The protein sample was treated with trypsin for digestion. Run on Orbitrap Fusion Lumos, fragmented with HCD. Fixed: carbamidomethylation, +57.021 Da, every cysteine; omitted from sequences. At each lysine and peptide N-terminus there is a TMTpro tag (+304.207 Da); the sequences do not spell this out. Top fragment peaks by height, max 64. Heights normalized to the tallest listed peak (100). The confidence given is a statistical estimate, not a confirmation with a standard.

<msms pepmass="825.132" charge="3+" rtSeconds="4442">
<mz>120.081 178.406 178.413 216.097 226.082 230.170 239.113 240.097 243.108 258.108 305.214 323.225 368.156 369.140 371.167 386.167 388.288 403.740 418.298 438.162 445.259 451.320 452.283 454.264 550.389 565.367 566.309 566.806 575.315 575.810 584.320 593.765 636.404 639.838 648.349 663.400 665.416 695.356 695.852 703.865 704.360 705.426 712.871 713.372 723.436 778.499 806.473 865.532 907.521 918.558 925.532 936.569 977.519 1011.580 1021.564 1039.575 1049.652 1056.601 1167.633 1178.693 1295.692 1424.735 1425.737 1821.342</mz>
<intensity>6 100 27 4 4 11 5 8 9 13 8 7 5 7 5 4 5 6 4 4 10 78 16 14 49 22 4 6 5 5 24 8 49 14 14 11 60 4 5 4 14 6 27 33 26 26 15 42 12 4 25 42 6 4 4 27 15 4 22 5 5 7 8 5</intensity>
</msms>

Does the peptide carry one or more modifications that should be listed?
No, there is none to report.

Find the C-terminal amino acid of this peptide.
K, that is, lysine.

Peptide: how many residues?
Number of residues: 17.

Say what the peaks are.
* 120.081 = F immonium
* 216.097 = TN internal
* 240.097 = QE-18 internal
* 243.108 = NQ internal
* 258.108 = QE internal
* 305.214 = cleaved tag
* 368.156 = QQE-18 internal
* 371.167 = NQQ internal
* 386.167 = QQE internal
* 451.320 = y1
* 452.283 = b1
* 550.389 = y2
* 565.367 = b2
* 636.404 = b3
* 665.416 = y3
* 705.426 = b4-18
* 723.436 = b4
* 778.499 = y4
* 806.473 = b5-18
* 865.532 = y5
* 907.521 = b6-18
* 918.558 = y6-18
* 925.532 = b6
* 936.569 = y6
* 1011.580 = a7
* 1021.564 = b7-18
* 1039.575 = b7
* 1049.652 = y7
* 1167.633 = b8
* 1178.693 = y8
* 1295.692 = b9
* 1424.735 = b10
* 1425.737 = b10 iso1

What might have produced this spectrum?
FLASTTNQQEIASLDVK, probability 99%

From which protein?
SWI/SNF-related matrix-associated actin-dependent regulator of chromatin subfamily D member 2 (SMARCD2, Q92925), residues 423 to 439.